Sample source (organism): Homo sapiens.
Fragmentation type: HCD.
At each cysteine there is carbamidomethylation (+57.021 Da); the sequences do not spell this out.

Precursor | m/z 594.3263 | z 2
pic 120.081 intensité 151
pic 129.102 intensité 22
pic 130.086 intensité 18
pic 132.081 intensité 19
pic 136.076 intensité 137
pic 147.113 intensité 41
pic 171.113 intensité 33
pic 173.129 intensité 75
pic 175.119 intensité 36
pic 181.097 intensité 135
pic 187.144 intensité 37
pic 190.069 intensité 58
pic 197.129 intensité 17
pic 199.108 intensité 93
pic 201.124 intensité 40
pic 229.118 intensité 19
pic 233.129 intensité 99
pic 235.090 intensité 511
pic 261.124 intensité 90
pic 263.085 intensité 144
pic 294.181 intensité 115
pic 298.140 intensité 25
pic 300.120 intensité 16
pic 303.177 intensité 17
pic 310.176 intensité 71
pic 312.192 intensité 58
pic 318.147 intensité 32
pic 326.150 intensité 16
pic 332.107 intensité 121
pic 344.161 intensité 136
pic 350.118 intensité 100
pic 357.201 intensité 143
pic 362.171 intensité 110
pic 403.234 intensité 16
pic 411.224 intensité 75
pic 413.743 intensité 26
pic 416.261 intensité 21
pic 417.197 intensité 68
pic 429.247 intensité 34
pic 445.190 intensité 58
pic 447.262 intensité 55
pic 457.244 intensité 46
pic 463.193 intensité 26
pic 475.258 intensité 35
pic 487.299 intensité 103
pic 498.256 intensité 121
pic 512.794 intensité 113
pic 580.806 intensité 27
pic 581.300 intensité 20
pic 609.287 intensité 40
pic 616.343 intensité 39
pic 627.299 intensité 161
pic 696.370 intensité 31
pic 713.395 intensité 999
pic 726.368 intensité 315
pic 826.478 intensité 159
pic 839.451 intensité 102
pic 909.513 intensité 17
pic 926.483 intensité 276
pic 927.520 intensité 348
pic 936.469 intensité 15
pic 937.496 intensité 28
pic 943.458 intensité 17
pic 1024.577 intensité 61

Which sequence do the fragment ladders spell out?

For the precursor at m/z 594.3263 in charge state 2+, the neutral mass is 1186.638 Da.

Reading from the C-terminal end, the y series starts at water plus a proton (19.018):
y1 175.119: +156.101 = R
y2 303.177: +128.058 = Q
y3 416.261: +113.084 = L/I
y4 487.299: +71.038 = A
y5 616.343: +129.044 = E
y6 713.395: +97.052 = P
y7 826.478: +113.083 = L/I
y8 927.520: +101.042 = T
y9 1024.577: +97.057 = P
From the last y ion to the whole peptide (MH+): 163.07 = Y

b series (read from the N-terminus; start 1.007, a proton):
b2 261.124: +260.117 = possibly L/I + M(+15.99), or P + Y
b3 362.171: +101.047 = T
b4 475.258: +113.087 = L/I

Answer: the peptide is YPTLPEALQR, with calculated mass 1186.635 Da. The mass differences alone cannot distinguish L from I.

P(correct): 0.99
Assigned peaks: y6 = 713.395, y8 = 927.520, y7 = 826.478, y6 2+ = 357.201, immonium Y = 136.076, b3-H2O = 344.161, PT-H2O internal = 181.097, PTL-H2O internal = 294.181, y9 2+ = 512.794, b3 = 362.171, y4 = 487.299, a2 = 233.129, PT internal = 199.108, b2 = 261.124, LPEA internal = 411.224, y9 = 1024.577, PTL internal = 312.192, a4 = 447.262, b4-H2O = 457.244, y5 = 616.343, y1 = 175.119, b4 = 475.258, PT-CO internal = 171.113, y6-NH3 = 696.370, y7 2+ = 413.743, PEA internal = 298.140, y3 = 416.261, y2 = 303.177, y8-H2O = 909.513